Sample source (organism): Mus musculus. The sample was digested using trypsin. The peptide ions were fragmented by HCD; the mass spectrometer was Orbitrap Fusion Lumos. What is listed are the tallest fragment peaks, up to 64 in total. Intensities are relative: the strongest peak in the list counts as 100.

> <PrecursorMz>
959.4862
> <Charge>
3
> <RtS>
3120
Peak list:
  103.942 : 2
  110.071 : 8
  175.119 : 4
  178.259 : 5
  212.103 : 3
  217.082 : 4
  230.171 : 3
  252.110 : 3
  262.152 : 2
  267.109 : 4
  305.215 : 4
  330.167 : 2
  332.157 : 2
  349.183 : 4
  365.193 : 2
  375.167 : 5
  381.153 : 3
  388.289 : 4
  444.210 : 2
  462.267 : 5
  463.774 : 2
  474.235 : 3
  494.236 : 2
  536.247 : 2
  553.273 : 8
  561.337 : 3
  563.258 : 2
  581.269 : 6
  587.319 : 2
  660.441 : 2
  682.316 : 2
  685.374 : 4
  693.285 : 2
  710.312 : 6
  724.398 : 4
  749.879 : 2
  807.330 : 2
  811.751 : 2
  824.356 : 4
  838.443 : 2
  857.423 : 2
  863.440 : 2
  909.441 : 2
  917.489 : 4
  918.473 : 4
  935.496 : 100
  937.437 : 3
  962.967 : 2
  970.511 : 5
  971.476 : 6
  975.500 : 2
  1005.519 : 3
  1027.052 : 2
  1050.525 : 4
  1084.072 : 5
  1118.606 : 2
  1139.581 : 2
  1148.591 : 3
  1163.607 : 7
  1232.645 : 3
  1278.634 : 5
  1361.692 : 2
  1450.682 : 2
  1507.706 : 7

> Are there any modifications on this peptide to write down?
The answer is yes: a TMTpro tag on K9.

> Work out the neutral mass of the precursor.
M = (m/z − 1.00728) × 3 = 2875.437 Da.

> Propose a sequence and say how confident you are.
TDLNHENLK(+304.21)GGDDLDPNYVLSSR (prob. 99%)

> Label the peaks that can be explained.
  110.071 imm(H)
  175.119 y1
  212.103 internal PN
  217.082 b2
  252.110 internal NH
  262.152 y2
  267.109 internal HE
  305.215 whole tag
  330.167 b3
  332.157 y3-NH3
  349.183 y3
  365.193 internal LNH
  375.167 internal PNY
  381.153 internal NHE
  444.210 b4
  462.267 y4
  474.235 internal PNYV
  494.236 internal LNHE
  553.273 a5
  561.337 y5
  563.258 b5-H2O
  581.269 b5
  587.319 internal PNYVL
  660.441 internal NLK(+304.21)
  682.316 a6
  685.374 b9++
  693.285 b6-NH3
  710.312 b6
  724.398 y6
  807.330 b7-NH3
  824.356 b7
  838.443 y7
  857.423 b13++
  909.441 a8
  917.489 y8-H2O
  918.473 y8-NH3
  935.496 y8
  937.437 b8
  962.967 b15-NH3++
  970.511 y15++
  971.476 b15++
  1027.052 y16++
  1050.525 y9
  1084.072 y17++
  1139.581 y18-H2O++
  1148.591 y18++
  1163.607 y10
  1278.634 y11
  1450.682 y13
  1507.706 y14